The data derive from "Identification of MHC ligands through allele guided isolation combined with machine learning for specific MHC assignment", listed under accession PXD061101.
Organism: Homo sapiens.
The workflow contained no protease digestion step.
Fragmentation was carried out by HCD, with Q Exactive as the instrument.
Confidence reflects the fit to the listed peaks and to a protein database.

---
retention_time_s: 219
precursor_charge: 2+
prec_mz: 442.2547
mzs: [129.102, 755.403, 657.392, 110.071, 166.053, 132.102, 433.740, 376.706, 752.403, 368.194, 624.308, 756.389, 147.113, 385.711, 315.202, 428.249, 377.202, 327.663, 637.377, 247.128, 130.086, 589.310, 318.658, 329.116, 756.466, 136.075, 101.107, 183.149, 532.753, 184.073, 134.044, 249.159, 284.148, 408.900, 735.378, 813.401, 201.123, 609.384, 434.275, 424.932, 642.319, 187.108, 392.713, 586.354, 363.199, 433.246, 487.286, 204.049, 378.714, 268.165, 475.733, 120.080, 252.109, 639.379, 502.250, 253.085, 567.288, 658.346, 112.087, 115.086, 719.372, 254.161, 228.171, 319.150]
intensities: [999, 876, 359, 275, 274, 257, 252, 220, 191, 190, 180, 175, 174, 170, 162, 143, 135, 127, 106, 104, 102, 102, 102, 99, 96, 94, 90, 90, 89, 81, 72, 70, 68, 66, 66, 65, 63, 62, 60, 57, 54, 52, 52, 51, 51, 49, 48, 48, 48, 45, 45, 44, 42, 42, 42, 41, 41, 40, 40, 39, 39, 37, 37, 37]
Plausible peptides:
1. KPRPSADL (98%)
Elemental formula: C38H66N12O12
Calculated mass: 882.4923 Da
Measured neutral mass: 882.495 Da
Stretches of unproven order: P4-A6
Fragment matches: y_1+ at 132.102; y_2+ at 247.128; y_5+ at 502.250; y_6+ at 658.346; y_7+ at 755.403; b_6+ at 637.377; b_7+ at 752.403; b_7++ at 376.706; b_7-NH3+ at 735.378; b_7-NH3++ at 368.194; a_1+ at 101.107; a_6+ at 609.384; parent-H2O++ at 433.246; parent-NH3++ at 433.740; int. PRPSAD at 624.308; immonium R-NH3 at 112.087
Probable co-eluting peptide: KVAVATPAK, 2+, precursor 442.78. Ions: y_1+ at 147.113; b_2+ at 228.171; y_3+ at 315.202; y_5+ at 487.286; y_6+ at 586.354; y_7+ at 657.392